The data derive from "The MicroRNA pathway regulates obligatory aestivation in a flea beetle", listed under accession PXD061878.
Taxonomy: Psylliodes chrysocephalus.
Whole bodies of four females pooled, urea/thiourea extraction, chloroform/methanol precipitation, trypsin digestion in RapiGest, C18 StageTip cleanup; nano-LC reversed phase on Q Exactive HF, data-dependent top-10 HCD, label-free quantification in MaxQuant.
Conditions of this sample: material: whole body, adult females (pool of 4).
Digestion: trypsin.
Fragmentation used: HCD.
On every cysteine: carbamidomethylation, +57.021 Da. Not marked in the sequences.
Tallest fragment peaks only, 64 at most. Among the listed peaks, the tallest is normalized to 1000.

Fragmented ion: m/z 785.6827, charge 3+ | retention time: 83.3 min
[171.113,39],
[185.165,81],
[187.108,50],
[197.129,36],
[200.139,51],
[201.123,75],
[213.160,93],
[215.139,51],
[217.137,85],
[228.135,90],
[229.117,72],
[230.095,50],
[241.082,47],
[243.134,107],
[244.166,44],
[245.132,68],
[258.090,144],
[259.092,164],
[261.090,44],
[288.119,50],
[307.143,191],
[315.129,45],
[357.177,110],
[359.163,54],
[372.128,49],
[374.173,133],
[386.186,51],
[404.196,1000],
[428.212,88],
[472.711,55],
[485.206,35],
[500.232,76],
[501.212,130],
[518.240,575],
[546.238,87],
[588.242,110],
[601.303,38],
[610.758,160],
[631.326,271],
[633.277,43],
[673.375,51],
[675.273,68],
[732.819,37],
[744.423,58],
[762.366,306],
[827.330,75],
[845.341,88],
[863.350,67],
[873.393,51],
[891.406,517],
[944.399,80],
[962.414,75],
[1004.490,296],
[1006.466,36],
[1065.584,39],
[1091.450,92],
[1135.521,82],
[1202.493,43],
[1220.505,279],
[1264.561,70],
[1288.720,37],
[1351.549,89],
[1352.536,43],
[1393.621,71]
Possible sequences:
1. IDQACSSTVEEMLEMLNPCK (very strong)
Molecular formula: C95H159N25O36S4
Calculated mass: 2354.0262 Da
Mass error: +0.0 ppm
Explained intensity: 81%
Bond coverage: 16 of 19
Protein match: Uncharacterized protein (PSYICH_LOCUS2983, A0A9P0CMK9)
Position in protein: 131-150
Taxon: Psylliodes chrysocephalus
Measured neutral mass: 2354.026 Da
Specificity: one end was not made by the enzyme
Fragment assignments: 307.143 = y2; 404.196 = y3; 518.240 = y4; 631.326 = y5; 762.366 = y6; 891.406 = y7; 1004.490 = y8; 1135.521 = y9; 1264.561 = y10; 1393.621 = y11; 229.117 = b2; 357.177 = b3; 428.212 = b4; 588.242 = b5; 675.273 = b6; 863.350 = b8; 962.414 = b9; 1091.450 = b10; 1220.505 = b11; 1351.549 = b12; 386.186 = y3-H2O; 501.212 = y4-NH3; 873.393 = y7-H2O; 845.341 = b8-H2O; 944.399 = b9-H2O; 1202.493 = b11-H2O; 201.123 = a2; 200.139 = int. LN-CO; 215.139 = int. LE-CO; 217.137 = int. ML-CO; 228.135 = int. LN; 230.095 = int. PC-CO; 241.082 = int. EE-H2O; 243.134 = int. LE; 245.132 = int. ML; 258.090 = int. PC; 259.092 = int. EE; 261.090 = int. EM; 315.129 = int. DQA; 374.173 = int. EML